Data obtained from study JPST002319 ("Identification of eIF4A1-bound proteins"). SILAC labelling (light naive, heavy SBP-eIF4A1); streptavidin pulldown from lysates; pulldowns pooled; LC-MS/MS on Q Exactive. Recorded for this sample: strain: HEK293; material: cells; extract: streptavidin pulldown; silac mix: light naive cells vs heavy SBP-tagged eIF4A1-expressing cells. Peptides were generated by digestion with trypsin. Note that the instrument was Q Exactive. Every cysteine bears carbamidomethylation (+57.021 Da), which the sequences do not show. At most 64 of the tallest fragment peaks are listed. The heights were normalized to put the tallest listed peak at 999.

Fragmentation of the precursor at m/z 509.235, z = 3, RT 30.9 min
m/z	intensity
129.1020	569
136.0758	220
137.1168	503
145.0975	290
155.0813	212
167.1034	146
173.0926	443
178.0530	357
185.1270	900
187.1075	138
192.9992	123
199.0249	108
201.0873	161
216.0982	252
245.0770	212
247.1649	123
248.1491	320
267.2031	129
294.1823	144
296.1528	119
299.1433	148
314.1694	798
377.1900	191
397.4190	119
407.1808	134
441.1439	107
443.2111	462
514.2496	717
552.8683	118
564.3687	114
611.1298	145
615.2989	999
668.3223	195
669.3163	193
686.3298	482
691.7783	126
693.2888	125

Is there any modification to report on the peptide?
Yes, the peptide is modified: a heavy SILAC label on K2 and a heavy SILAC label on R13.

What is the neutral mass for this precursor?
Multiplying (m/z − 1.00728) by 3 gives a neutral mass of 1524.683 Da.

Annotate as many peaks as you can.
185.13 is y1, 314.17 is y2, 443.21 is y3, 514.25 is y4, 615.30 is y5, 686.33 is y6, 299.14 is y5-H2O++, 668.32 is y6-H2O, 247.16 is b2-H2O, 248.15 is b2-NH3, 377.19 is b3-NH3, 145.10 is int AT-CO, 155.08 is int AT-H2O, 173.09 is int AT, 201.09 is int EA, 245.08 is int DE

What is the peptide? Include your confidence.
QK(+8.01)EMDEAATAEER(+10.01)
Estimated confidence: very high, 99%

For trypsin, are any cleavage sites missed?
None were missed.

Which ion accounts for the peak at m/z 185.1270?
The peak at m/z 185.1270 belongs to y1, i.e. the last residue (R), charge 1+.